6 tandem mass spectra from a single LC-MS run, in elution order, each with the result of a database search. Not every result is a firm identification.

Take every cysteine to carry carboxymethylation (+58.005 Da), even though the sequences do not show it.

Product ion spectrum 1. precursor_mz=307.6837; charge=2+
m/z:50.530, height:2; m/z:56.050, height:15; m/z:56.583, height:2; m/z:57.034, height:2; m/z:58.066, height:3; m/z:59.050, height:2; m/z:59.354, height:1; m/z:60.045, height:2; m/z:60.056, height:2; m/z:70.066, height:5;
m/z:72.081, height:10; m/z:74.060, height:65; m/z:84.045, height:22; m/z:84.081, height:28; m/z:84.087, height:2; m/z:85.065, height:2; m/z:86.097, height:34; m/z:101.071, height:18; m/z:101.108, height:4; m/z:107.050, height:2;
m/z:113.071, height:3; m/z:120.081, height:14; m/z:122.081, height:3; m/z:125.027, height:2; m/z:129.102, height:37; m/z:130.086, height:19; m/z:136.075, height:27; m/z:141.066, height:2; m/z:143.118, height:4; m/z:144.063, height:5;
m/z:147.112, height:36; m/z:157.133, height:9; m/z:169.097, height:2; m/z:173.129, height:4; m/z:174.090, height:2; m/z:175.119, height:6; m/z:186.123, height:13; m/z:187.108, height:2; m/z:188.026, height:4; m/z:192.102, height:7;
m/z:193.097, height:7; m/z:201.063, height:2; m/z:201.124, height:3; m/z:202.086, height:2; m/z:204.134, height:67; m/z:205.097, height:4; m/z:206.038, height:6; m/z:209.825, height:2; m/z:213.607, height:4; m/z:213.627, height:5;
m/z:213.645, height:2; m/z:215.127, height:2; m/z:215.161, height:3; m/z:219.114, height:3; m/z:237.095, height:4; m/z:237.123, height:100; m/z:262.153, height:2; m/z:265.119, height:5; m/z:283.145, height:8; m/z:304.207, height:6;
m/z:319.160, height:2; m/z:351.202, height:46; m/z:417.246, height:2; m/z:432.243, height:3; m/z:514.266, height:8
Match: not identified

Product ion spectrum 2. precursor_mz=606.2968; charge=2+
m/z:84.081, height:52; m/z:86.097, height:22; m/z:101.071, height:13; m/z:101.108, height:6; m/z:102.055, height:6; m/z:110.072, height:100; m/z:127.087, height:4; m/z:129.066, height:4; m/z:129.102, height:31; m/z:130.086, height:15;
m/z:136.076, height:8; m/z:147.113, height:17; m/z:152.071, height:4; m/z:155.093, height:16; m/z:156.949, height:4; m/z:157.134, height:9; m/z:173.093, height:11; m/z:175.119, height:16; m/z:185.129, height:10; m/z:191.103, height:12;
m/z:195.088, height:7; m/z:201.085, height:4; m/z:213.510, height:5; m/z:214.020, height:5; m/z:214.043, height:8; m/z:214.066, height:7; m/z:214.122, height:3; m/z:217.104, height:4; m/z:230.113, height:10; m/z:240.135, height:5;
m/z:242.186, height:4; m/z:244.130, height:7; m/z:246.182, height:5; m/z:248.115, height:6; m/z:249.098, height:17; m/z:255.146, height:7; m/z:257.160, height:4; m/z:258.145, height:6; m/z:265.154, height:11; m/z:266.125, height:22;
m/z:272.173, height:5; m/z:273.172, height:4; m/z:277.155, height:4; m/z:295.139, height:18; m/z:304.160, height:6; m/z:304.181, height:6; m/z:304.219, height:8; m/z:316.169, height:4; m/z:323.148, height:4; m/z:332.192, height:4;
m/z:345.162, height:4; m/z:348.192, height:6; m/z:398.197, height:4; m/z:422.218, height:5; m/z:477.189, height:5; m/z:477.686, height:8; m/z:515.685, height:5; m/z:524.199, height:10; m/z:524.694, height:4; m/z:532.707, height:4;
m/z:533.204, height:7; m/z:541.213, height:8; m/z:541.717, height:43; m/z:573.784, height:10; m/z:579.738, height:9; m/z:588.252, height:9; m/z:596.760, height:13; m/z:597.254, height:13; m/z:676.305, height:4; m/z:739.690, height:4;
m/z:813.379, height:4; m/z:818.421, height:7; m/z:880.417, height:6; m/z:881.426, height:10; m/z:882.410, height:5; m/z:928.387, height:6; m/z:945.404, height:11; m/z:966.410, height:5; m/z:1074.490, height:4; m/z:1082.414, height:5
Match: ALVDHDDAEVK (confidence 70%)
Assigned peaks: y1 +K 147.113 | y2 +V 246.182 | y6 676.305 | y7 +H 813.379 | y8 +D 928.387 | b2 +AL 185.129 | b9 966.410 | y1-H2O 129.102 | y1-NH3 130.086 | a2 157.134 | imm K-NH3 84.081 | imm L/I 86.097 | imm K 101.108 | imm E 102.055 | imm H 110.072

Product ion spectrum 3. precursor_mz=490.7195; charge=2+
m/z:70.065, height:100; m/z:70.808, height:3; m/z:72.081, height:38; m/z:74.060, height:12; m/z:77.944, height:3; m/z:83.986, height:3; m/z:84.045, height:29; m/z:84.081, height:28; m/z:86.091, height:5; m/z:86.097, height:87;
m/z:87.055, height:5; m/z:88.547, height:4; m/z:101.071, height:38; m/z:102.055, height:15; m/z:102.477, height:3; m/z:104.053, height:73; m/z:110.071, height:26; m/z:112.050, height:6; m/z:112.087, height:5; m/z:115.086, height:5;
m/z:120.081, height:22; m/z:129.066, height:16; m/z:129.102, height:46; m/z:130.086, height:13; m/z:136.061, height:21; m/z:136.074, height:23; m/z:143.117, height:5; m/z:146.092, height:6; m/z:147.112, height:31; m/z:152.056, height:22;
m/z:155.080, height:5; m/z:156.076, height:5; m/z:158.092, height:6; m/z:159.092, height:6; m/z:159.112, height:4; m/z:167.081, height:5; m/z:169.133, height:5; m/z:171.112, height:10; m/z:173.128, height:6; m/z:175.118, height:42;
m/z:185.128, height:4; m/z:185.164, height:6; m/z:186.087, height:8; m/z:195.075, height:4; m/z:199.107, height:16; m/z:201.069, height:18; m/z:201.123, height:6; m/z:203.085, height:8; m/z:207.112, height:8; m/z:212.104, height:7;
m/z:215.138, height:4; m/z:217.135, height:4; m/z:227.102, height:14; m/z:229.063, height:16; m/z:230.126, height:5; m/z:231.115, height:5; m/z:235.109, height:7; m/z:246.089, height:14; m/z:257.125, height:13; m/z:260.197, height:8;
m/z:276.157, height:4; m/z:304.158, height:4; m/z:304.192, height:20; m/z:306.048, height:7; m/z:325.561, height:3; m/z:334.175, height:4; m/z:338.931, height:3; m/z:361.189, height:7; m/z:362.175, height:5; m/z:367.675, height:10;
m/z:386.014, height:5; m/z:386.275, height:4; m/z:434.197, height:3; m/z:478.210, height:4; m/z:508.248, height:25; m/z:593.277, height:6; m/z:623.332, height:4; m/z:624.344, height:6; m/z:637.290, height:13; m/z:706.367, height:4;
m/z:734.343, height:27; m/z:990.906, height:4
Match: unidentified

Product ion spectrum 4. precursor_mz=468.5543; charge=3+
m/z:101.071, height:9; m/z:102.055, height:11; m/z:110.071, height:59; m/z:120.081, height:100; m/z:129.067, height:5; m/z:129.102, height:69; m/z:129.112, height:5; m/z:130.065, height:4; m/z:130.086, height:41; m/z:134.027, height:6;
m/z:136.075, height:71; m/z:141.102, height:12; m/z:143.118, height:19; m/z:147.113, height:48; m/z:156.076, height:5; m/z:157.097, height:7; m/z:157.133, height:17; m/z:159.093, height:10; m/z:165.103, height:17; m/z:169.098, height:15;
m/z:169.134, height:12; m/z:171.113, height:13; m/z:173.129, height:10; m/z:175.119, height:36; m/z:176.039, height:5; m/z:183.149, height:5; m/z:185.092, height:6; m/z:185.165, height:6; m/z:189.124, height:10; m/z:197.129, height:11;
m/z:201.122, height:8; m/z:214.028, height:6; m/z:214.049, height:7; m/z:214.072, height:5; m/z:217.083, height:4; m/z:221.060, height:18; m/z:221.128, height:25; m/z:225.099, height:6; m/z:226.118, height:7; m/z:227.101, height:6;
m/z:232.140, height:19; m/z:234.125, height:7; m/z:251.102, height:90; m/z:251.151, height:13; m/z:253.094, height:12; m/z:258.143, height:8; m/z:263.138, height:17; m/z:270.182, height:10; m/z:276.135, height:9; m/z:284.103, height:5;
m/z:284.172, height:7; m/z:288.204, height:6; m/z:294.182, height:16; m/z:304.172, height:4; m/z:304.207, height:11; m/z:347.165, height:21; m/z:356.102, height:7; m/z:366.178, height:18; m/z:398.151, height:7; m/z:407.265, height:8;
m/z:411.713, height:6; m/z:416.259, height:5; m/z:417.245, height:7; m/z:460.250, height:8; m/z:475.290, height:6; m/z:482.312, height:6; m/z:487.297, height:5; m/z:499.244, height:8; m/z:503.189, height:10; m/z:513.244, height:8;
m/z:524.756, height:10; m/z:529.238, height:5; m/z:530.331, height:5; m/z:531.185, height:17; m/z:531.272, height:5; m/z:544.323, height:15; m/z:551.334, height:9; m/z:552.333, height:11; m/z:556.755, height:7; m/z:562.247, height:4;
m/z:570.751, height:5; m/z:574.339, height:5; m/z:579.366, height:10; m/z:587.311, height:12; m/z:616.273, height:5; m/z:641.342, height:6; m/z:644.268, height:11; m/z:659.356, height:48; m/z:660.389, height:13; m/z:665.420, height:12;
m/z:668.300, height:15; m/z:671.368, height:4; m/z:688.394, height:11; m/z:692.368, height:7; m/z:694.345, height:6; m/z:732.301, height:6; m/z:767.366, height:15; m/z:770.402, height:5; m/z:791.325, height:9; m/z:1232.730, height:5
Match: unknown
Some peaks fit a peptide that may have been co-isolated: DYDHLFK, 2+, precursor 469.22. Ions: y1 147.113 | y2 294.182 | y3 407.265 | b4 531.185 | y4 544.323 | b5 644.268 | y5 659.356

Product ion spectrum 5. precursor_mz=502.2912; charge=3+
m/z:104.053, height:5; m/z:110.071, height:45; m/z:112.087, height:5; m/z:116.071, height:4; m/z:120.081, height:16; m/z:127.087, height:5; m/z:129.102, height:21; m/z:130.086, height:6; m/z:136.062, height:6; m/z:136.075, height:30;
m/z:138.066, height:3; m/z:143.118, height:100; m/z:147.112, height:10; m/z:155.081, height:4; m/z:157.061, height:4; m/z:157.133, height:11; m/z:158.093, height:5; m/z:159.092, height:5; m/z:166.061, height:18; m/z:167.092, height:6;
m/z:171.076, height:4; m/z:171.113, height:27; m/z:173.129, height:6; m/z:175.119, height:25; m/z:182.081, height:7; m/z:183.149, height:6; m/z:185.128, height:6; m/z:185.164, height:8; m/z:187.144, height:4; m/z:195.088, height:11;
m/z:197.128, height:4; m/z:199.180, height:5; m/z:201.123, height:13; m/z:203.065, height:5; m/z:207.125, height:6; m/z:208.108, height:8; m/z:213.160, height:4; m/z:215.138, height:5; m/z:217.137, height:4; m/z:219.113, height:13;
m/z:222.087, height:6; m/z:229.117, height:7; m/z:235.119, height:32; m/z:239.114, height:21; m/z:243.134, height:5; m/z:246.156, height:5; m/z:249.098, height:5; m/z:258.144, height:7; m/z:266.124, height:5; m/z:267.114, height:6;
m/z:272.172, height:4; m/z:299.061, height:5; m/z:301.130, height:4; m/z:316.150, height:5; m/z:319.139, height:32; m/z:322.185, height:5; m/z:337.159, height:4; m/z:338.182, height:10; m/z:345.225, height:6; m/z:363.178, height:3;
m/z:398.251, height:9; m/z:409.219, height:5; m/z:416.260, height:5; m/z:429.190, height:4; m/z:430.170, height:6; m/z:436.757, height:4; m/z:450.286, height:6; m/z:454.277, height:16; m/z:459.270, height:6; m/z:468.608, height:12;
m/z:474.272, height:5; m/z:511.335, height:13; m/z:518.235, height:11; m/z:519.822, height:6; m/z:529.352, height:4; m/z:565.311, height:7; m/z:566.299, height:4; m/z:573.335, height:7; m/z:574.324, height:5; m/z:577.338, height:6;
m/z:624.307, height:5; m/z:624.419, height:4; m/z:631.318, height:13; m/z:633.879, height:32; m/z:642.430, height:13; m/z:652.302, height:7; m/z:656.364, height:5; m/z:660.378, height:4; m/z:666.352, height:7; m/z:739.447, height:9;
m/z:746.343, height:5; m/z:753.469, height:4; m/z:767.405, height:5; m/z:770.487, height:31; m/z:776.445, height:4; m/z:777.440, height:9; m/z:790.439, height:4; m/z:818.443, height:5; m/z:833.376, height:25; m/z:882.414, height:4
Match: THLDRPLVVELGR (confidence 90%)
Modified residues: none; Elemental formula: C66H113N21O19; Backbone bonds with an ion: 8 of 12; Protein match: Voltage-dependent N-type calcium channel subunit alpha (CACNA1B, F6RPU4)
Assigned peaks: y1 +R 175.119 | y3 +LG 345.225 | y4 +E 474.272 | y5 +V 573.335 | y9++ 519.822 | y10++ +D 577.338 | y11++ +L 633.879 | y12+++ +H 468.608 | b2 +TH 239.114 | y1-NH3 158.093 | imm H 110.071 | imm R-NH3 112.087
Probable co-eluting peptide: RQLLLDTTDKFR, 3+, precursor 502.62. Ions: y2 322.185 | b3 398.251 | b4 511.335 | y4 565.311 | b5 624.419 | y5 666.352 | b6 739.447 | y6 767.405

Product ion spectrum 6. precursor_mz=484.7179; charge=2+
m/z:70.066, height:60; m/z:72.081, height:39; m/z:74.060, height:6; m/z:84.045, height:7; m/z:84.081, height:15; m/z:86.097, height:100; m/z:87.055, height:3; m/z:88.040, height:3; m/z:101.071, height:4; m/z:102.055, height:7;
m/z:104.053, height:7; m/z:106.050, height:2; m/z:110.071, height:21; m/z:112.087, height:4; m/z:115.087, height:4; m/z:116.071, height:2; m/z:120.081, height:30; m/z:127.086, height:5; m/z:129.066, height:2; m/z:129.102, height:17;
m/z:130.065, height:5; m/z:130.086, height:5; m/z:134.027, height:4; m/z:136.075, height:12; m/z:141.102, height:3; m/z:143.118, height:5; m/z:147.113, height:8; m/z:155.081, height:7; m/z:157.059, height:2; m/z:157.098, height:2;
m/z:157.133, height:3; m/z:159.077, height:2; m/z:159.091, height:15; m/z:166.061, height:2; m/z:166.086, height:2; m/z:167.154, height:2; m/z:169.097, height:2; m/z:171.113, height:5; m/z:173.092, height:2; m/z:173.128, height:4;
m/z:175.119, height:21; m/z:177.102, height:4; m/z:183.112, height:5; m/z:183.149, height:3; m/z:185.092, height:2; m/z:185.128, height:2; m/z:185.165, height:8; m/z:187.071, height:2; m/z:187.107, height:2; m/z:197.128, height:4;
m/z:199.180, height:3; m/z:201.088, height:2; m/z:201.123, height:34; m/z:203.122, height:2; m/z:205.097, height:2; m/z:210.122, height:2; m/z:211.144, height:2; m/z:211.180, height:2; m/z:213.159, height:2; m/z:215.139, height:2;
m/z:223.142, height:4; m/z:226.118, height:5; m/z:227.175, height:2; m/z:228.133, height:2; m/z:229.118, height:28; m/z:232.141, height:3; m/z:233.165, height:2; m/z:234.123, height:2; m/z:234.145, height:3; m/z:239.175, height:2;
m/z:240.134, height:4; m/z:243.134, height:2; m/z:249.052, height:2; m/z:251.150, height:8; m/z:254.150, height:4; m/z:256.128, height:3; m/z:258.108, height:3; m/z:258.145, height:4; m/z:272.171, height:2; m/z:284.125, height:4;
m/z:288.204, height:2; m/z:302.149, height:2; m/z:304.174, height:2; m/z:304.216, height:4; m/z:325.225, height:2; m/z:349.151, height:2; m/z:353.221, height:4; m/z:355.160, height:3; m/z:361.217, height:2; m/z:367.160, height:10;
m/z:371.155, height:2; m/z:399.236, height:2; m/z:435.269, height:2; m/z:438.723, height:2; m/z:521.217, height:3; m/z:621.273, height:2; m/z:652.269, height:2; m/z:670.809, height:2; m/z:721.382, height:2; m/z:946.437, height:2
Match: unassigned

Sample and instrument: Species listed for the study: Callithrix jacchus and Mus musculus. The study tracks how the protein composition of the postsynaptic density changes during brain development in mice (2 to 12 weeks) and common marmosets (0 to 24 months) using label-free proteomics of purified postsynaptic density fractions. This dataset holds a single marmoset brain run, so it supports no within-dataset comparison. Recorded for this sample: health: normal; time: adult; extract: postsynaptic density fraction. Proteins were digested with trypsin. Peptides were fragmented with HCD and the spectra were recorded on Q Exactive HF-X.